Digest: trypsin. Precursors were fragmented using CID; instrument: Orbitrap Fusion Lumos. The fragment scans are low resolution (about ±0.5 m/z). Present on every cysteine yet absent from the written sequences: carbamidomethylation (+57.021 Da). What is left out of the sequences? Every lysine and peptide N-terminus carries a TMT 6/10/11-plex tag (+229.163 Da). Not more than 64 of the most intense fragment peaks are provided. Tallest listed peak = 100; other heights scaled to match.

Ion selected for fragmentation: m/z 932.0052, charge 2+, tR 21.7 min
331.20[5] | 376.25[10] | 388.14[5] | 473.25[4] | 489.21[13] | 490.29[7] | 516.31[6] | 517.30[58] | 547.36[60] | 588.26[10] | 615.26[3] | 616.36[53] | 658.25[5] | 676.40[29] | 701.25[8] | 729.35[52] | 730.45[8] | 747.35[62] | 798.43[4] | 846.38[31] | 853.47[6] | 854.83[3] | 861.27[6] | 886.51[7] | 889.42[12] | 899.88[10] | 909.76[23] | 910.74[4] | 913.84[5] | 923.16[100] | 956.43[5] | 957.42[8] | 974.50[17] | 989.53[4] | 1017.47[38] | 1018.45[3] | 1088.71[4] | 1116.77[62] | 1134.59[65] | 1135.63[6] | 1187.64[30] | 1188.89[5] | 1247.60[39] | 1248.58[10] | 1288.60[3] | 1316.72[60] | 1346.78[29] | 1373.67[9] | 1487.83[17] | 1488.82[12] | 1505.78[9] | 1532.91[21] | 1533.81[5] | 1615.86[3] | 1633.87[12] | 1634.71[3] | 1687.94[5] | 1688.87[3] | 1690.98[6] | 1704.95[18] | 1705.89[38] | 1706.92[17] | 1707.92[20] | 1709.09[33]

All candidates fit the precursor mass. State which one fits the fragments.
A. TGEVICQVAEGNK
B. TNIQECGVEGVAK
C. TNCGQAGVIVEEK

TGEVICQVAEGNK, listed as A. The number of matched b and y ions is 23 for A, 4 for B and 8 for C.

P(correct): 99%
Fragment matches:
- 376.25: y1
- 547.36: y3
- 676.40: y4
- 747.35: y5
- 846.38: y6
- 974.50: y7
- 1134.59: y8
- 1247.60: y9
- 1346.78: y10
- 1532.91: y12
- 331.20: b1
- 388.14: b2
- 517.30: b3
- 616.36: b4
- 729.35: b5
- 889.42: b6
- 1017.47: b7
- 1116.77: b8
- 1187.64: b9
- 1316.72: b10
- 1373.67: b11
- 1487.83: b12
- 473.25: y2-NH3
- 658.25: y4-H2O
- 956.43: y7-H2O
- 957.42: y7-NH3
- 489.21: a3
- 588.26: a4
- 701.25: a5
- 989.53: a7
- 1088.71: a8
- 1288.60: a10
- 923.16: precursor-H2O²⁺
- 1018.45: b7+i
- 1135.63: y8+i
- 1248.58: y9+i
- 1488.82: b12+i
- 1533.81: y12+i